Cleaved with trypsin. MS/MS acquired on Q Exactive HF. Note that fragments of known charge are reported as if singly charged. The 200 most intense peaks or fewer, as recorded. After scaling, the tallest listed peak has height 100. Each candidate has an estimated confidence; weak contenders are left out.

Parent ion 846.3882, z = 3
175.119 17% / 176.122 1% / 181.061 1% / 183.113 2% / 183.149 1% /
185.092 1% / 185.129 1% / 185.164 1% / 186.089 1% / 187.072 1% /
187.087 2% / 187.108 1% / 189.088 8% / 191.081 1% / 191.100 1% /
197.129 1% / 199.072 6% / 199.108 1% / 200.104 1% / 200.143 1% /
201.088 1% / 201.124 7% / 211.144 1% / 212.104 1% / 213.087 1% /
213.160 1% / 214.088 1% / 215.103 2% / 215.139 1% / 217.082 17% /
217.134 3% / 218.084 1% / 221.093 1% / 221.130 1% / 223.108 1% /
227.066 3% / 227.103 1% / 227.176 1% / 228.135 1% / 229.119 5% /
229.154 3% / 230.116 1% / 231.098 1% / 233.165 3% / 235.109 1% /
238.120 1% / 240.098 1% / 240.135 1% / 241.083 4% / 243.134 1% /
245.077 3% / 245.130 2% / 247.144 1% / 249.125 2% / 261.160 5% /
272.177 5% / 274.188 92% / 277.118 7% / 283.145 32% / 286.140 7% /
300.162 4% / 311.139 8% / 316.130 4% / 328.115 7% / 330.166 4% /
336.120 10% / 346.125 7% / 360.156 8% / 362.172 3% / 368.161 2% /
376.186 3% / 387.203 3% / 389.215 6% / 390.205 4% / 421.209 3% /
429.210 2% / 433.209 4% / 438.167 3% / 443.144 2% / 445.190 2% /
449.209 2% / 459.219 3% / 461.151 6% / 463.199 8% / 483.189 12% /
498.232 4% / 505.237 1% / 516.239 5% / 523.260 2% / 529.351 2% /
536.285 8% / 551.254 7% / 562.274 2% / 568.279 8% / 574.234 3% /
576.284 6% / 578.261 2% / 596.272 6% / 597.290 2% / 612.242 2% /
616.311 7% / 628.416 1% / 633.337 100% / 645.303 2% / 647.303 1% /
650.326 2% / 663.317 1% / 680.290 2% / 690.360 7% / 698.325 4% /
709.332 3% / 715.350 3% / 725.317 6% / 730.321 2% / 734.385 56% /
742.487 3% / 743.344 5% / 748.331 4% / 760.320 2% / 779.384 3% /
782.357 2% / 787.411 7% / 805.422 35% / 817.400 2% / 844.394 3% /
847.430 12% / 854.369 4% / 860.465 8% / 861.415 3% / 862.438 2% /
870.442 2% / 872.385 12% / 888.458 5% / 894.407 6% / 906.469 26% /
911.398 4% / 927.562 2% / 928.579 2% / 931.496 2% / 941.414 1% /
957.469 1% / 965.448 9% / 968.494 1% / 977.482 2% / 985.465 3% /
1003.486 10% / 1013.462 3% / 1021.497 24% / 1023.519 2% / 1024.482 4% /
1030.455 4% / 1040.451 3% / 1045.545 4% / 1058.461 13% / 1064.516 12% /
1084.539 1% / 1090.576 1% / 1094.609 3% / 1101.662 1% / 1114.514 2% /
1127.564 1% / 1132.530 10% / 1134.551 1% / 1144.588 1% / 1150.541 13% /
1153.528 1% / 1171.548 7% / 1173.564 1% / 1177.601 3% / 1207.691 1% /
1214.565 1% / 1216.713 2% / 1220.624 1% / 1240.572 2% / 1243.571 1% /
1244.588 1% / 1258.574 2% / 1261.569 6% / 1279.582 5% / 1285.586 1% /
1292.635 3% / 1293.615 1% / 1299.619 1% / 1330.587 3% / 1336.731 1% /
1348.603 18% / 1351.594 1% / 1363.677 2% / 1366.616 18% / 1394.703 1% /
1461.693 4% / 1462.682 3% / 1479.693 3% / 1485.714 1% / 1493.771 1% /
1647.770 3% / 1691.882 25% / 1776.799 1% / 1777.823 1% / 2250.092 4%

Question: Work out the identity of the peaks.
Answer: 175.119 = y1+ +R, 274.188 = y2+ +V, 389.215 = y3+ +D, 536.285 = y4+ +F, 633.337 = y5+ +P, 734.385 = y6+ +T, 805.422 = y7+ +A, 906.469 = y8+ +T, 1021.497 = y9+ +D, 1150.541 = y10+ +E, 1279.582 = y11+ +E, 1366.616 = y12+ +S, 1479.693 = y13+ +L, 311.139 = b2+ +FY, 368.161 = b3+ +G, 483.189 = b4+ +D, 596.272 = b5+ +L, 743.344 = b6+ +F, 872.385 = b7+ +E, 1058.461 = b8+ +W, 1171.548 = b9+ +L, 1258.574 = b10+ +S, 616.311 = y5-NH3+, 787.411 = y7-H2O+, 888.458 = y8-H2O+, 1003.486 = y9-H2O+, 1132.530 = y10-H2O+, 1261.569 = y11-H2O+, 1348.603 = y12-H2O+, 1461.693 = y13-H2O+, 1647.770 = y14-H2O+, 1776.799 = y15-H2O+, 578.261 = b5-H2O+, 854.369 = b7-H2O+, 1040.451 = b8-H2O+, 1153.528 = b9-H2O+, 1240.572 = b10-H2O+, 283.145 = a2+, 568.279 = a5+, 715.350 = a6+, 844.394 = a7+, 183.113 = internal LS-H2O, 187.108 = internal DV-CO, 189.088 = internal SE-CO, 199.072 = internal SE-H2O, 199.108 = internal TP, 201.124 = internal LS, 215.103 = internal DV, 217.082 = internal SE, 217.134 = internal PF-CO, 221.093 = internal YG, 227.066 = internal ED-H2O, 229.119 = internal DL, 233.165 = internal LF-CO, 245.077 = internal ED, 245.130 = internal PF, 249.125 = internal FE-CO, 261.160 = internal LF, 277.118 = internal FE, 286.140 = internal GDL, 316.130 = internal EW, 328.115 = internal SEE-H2O, 330.166 = internal LSE, 336.120 = internal YGD, 346.125 = internal SEE, 360.156 = internal PFD, 362.172 = internal FDV, 376.186 = internal DLF, 387.203 = internal WLS, 390.205 = internal LFE, 433.209 = internal GDLF, 445.190 = internal FEW-H2O, 461.151 = internal SEED, 463.199 = internal FEW, 576.284 = internal LFEW, 176.122 = y1+ 13C, 218.084 = internal SE 13C

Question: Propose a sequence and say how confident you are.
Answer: FYGDLFEWLSEEDTATPFDVR
Certainty: high, 99%
Alternatives: none close

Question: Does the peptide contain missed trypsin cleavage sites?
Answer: Count: 0.

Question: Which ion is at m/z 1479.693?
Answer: The annotation at m/z 1479.693 is y13+, which stands for the last 13 residues (LSEEDTATPFDVR), charge 1+.